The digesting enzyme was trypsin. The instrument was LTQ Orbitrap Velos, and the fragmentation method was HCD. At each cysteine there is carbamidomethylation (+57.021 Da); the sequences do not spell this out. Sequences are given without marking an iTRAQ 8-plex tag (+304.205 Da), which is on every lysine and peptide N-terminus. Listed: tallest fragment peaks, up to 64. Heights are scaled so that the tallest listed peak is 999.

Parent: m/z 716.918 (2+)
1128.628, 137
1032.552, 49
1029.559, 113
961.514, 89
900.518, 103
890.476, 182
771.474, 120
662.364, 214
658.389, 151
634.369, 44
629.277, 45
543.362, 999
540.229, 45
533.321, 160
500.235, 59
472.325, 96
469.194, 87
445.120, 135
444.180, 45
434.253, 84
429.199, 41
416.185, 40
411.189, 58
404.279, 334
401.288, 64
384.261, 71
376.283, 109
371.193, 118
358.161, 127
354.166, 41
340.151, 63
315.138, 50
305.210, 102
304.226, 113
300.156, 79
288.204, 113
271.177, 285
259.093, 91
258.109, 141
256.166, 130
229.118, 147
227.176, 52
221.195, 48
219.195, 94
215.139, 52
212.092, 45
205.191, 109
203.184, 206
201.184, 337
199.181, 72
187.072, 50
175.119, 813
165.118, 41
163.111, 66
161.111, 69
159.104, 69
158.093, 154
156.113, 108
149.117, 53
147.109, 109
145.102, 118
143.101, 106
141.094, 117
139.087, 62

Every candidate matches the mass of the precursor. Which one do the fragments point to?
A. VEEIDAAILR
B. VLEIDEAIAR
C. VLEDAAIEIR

VEEIDAAILR, listed as A. The b and y ion matches total 15 for A, 3 for B and 4 for C.

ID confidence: 0.99
Assigned peaks: 158.093 (y1-NH3) | 175.119 (y1) | 187.072 (int DA) | 199.181 (int IL-CO) | 227.176 (int IL) | 229.118 (int ID) | 256.166 (int AAI) | 258.109 (int DAA) | 259.093 (int EE) | 271.177 (y2-NH3) | 288.204 (y2) | 300.156 (int IDA) | 305.210 (tag ion) | 340.151 (int EID-H2O) | 358.161 (int EID) | 371.193 (int IDAA) | 376.283 (a1) | 384.261 (y3-NH3) | 401.288 (y3) | 404.279 (b1) | 429.199 (int EIDA) | 472.325 (y4) | 533.321 (b2) | 543.362 (y5) | 634.369 (a3) | 658.389 (y6) | 662.364 (b3) | 771.474 (y7) | 890.476 (b5) | 900.518 (y8) | 961.514 (b6) | 1029.559 (y9) | 1032.552 (b7)